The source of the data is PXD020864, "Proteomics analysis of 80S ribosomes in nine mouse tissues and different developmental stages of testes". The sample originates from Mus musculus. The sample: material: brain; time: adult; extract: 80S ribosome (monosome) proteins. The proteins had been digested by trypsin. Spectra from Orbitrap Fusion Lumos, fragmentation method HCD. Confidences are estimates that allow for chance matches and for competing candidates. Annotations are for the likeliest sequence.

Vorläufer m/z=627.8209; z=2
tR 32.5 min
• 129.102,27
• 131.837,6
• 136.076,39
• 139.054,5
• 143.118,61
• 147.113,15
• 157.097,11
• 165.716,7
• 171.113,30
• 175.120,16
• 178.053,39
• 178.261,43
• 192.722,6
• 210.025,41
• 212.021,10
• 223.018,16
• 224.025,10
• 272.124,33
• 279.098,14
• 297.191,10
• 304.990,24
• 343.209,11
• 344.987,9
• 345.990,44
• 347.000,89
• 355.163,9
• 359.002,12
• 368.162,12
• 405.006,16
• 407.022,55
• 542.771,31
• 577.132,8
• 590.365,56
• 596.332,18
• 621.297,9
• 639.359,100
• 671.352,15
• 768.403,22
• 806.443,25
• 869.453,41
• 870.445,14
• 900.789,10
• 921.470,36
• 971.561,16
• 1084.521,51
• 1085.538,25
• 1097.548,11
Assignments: 129.102 is y1-H2O | 136.076 is immonium Y | 143.118 is a2 | 147.113 is y1 | 171.113 is b2 | 297.191 is int PAK | 542.771 is y9 2+ | 590.365 is y5 | 806.443 is y7 | 921.470 is y8
Suggested sequence: AVYDTDPAKFK - firm
Mods: none; Theoretical neutral mass: 1253.6292 Da; Mass error: -1.6 ppm; Intensity explained: 27%; Cleavages seen: 5 of 10; Species: Mus musculus; Neutral mass: 1253.627 Da; Order taken from the database: A1-V2, T5-D6, P7-F10